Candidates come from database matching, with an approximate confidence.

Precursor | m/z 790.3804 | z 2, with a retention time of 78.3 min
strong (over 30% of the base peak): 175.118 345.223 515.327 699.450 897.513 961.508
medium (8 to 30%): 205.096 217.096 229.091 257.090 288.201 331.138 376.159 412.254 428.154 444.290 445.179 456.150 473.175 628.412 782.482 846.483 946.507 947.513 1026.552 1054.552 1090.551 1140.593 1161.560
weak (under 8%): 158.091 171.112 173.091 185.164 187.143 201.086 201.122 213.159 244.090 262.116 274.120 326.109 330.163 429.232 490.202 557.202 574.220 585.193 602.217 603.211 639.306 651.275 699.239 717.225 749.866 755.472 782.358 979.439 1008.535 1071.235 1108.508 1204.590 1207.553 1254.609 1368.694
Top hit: FGGNNEDM(ox)AIAVGIR, 0.99
Elemental formula: C66H106N20O23S | Theoretical neutral mass: 1578.7460 Da | Mass error: +0.1 ppm | Share of listed intensity explained: 70% | Bonds covered: 13 of 14 | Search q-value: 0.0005 | Neutral mass: 1578.746 Da | Residues whose order the peaks leave open: F1-G2
Peak annotations: 175.118 = y1 | 288.201 = y2 | 345.223 = y3 | 444.290 = y4 | 515.327 = y5 | 628.412 = y6 | 699.450 = y7 | 846.483 = y8 | 961.508 = y9 | 1090.551 = y10 | 1204.590 = y11 | 205.096 = b2 | 262.116 = b3 | 376.159 = b4 | 490.202 = b5 | 158.091 = y1-NH3 | 782.482 = y8-CH4SO | 897.513 = y9-CH4SO | 1026.552 = y10-CH4SO | 1140.593 = y11-CH4SO | 473.175 = b5-NH3 | 602.217 = b6-NH3 | 171.112 = int AV | 229.091 = int NN | 244.090 = int NE

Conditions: Digested with trypsin. Acquired on Q Exactive with HCD.